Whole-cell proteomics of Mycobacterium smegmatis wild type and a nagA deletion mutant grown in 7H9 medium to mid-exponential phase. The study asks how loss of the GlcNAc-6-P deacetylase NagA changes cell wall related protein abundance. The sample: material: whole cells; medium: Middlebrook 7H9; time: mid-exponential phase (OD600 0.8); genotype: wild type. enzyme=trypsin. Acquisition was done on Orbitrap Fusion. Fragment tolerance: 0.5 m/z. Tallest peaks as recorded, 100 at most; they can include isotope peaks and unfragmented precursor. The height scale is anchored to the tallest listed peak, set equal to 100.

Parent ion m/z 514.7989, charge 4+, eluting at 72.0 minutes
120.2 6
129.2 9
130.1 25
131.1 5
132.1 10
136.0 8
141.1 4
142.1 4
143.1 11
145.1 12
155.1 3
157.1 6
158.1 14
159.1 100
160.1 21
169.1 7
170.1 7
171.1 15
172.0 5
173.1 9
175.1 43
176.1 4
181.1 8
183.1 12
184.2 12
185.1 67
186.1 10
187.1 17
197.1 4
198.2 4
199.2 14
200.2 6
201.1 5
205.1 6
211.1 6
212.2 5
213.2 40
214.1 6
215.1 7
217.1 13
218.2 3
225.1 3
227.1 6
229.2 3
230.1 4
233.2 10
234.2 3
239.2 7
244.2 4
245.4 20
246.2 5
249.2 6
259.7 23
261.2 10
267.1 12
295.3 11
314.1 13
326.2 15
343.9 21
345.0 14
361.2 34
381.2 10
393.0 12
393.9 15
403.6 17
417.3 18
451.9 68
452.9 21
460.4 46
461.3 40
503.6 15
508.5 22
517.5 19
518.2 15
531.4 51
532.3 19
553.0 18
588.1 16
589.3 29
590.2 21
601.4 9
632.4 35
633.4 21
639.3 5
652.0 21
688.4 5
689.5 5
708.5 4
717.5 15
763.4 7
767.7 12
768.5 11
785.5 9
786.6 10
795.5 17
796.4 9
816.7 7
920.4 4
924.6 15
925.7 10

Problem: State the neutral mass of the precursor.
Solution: Evaluating 4 × (m/z − 1.00728) gives 2055.166 Da.

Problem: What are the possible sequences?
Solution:
1. IVLVPTMGALHEGHLTLVR - 0.99

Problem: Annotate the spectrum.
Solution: y1-H2O (157.1); y1-NH3 (158.1); y1 (175.1); a2 (185.1); b2 (213.2); b3 (326.2); y9^2+ (531.4); y10^2+ (588.1); y5 (601.4); y12^2+ (652.0); y13^2+ (717.5); y7 (795.5); y7 M+1 (796.4); y15^2+ (816.7); y8 (924.6); y8 M+1 (925.7)

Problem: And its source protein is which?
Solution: Pantothenate synthetase (panC, A0R580), residues 37 to 55.

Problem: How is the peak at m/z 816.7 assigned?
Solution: Ion y15^2+ is the peak at m/z 816.7: the last 15 residues (PTMGALHEGHLTLVR), charge 2+.